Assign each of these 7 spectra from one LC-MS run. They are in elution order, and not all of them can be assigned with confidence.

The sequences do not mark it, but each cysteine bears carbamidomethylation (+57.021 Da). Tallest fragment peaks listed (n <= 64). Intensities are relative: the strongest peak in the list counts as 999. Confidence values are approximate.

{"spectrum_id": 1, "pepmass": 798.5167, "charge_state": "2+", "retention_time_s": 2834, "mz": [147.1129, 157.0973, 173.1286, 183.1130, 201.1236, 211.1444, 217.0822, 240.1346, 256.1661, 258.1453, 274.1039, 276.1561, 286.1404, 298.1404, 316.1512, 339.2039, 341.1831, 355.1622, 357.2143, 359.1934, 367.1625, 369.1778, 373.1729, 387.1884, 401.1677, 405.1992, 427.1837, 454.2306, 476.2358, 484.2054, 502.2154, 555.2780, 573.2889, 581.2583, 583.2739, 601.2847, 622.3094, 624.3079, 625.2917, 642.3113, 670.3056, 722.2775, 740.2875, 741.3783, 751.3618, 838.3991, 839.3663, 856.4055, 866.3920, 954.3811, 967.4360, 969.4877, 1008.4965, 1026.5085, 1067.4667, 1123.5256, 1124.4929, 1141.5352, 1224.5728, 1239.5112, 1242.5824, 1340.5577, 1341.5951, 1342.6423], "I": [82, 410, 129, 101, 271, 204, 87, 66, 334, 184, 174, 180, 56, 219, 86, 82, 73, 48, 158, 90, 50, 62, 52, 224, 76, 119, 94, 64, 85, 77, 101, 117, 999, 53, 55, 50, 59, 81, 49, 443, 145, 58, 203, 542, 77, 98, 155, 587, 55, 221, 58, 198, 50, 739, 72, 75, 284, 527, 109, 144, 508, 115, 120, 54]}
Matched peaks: none made
First choice: no peptide assigned

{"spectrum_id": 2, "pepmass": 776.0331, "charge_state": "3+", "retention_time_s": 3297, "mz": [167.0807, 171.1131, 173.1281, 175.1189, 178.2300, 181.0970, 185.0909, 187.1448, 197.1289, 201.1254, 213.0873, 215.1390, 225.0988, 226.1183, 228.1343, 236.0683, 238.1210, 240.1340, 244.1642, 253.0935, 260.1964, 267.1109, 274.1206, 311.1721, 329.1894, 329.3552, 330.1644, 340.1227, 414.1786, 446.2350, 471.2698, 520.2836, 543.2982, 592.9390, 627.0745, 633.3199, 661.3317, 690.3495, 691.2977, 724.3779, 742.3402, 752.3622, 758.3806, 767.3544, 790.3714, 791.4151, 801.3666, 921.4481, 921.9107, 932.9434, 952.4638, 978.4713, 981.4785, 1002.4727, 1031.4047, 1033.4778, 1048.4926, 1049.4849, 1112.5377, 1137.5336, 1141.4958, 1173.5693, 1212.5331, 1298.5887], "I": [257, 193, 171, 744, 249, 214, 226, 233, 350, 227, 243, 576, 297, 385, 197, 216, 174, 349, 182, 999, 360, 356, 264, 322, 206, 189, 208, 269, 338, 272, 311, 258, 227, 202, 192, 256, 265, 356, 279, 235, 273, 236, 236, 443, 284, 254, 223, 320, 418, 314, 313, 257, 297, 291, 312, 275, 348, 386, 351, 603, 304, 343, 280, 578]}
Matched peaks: none made
First choice: unknown

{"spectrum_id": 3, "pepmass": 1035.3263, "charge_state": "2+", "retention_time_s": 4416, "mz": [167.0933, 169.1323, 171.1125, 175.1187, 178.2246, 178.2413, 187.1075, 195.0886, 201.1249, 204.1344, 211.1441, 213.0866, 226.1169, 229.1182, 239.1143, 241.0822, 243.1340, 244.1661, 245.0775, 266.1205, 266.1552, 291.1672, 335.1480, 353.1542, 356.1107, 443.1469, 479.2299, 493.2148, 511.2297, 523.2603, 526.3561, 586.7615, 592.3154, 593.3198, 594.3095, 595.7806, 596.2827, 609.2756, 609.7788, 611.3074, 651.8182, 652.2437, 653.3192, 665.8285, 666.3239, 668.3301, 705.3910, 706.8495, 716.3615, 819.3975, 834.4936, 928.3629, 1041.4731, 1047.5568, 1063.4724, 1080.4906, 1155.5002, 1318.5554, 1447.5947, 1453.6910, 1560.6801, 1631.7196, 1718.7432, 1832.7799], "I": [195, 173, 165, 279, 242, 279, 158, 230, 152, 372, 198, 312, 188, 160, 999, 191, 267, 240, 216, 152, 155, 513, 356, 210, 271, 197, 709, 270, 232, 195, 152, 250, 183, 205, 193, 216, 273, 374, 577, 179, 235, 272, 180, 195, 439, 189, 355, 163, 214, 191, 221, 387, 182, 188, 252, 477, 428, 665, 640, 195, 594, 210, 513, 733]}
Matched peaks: none made
First choice: not identified
Some peaks fit a peptide that may have been co-isolated: THNSALEYNIFEGMECR [z=2] - y1 175.1187, b2 239.1143, y2 335.1480, b3 353.1542, b5 511.2297, y7 928.3629, y10 1318.5554, y11 1447.5947, y12 1560.6801, y13 1631.7196, y14 1718.7432

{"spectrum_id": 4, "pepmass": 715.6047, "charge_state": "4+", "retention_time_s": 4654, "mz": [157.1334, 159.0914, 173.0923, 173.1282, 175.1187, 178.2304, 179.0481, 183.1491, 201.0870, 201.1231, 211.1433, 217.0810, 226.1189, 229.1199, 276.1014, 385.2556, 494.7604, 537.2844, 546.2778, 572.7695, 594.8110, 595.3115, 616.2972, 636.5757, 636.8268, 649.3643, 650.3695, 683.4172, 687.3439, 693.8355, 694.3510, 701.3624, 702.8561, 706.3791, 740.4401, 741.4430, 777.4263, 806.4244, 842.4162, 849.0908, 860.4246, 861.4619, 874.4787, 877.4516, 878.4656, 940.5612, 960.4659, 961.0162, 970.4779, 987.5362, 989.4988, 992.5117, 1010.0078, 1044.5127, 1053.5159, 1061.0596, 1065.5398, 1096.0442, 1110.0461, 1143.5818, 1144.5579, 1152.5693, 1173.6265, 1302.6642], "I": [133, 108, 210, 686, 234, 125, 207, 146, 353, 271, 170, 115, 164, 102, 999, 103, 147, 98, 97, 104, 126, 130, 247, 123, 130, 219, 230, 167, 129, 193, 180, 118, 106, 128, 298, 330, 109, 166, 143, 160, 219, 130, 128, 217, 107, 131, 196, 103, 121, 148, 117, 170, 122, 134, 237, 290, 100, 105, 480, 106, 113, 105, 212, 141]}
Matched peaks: none made
First choice: no confident match

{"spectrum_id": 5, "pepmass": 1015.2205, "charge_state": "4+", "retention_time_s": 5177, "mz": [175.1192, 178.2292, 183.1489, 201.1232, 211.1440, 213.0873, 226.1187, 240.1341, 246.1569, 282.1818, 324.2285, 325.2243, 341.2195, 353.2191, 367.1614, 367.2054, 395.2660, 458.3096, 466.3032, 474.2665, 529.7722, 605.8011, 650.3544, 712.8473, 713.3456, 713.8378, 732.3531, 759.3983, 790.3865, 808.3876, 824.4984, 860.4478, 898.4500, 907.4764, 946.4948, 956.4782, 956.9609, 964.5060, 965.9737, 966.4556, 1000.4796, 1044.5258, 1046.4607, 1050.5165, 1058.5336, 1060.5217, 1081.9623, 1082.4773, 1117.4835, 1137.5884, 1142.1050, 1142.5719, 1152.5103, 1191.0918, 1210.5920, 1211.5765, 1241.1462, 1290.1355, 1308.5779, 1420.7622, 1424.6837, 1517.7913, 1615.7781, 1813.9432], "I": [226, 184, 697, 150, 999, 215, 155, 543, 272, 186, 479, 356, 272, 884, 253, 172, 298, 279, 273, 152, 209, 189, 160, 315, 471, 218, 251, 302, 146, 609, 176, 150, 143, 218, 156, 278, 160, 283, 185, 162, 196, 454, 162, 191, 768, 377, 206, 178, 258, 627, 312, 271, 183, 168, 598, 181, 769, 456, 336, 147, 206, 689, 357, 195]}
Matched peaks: none made
First choice: not identified

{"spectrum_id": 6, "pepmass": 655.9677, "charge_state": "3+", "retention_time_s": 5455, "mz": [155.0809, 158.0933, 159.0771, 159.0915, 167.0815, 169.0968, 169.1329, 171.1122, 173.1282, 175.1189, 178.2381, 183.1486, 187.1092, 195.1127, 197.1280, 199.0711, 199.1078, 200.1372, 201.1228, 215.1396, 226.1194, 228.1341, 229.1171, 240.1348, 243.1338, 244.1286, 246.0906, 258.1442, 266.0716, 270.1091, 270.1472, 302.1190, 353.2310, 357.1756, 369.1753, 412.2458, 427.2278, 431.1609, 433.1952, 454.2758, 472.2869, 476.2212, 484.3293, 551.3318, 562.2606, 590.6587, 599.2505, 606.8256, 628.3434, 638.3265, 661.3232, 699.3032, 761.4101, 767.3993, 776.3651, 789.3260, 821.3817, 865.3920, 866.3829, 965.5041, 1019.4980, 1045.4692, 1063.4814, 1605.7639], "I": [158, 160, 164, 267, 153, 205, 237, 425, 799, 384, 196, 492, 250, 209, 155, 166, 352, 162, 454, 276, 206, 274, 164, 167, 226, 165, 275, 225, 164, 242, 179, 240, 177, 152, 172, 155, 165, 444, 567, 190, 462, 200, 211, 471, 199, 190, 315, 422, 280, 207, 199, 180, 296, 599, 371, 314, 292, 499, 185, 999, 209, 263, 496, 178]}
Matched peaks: none made
First choice: no confident match

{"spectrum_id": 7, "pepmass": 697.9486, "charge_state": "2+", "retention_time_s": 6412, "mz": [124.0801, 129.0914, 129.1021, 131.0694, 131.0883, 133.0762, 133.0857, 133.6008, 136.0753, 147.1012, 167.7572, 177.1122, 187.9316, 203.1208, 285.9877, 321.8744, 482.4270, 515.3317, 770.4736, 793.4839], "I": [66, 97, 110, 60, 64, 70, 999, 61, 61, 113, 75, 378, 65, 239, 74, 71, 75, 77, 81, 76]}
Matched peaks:
515.3317  y4
First choice: VLPPKVVFLQVR
Estimated confidence: 60%

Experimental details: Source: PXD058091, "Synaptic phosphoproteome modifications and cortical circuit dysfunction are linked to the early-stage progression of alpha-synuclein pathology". The sample was prepared from Mus musculus. Cortex homogenized in ammonium bicarbonate with inhibitors, acetone precipitated, reduced/alkylated (iodoethanol), barocycler trypsin digestion, C18 desalting, PolyMAC phosphopeptide enrichment; nanoLC C18 160-min gradient, Orbitrap Fusion Lumos DDA HCD. The proteins had been digested by trypsin. The measurements used Orbitrap Fusion Lumos as the mass spectrometer and HCD for fragmentation.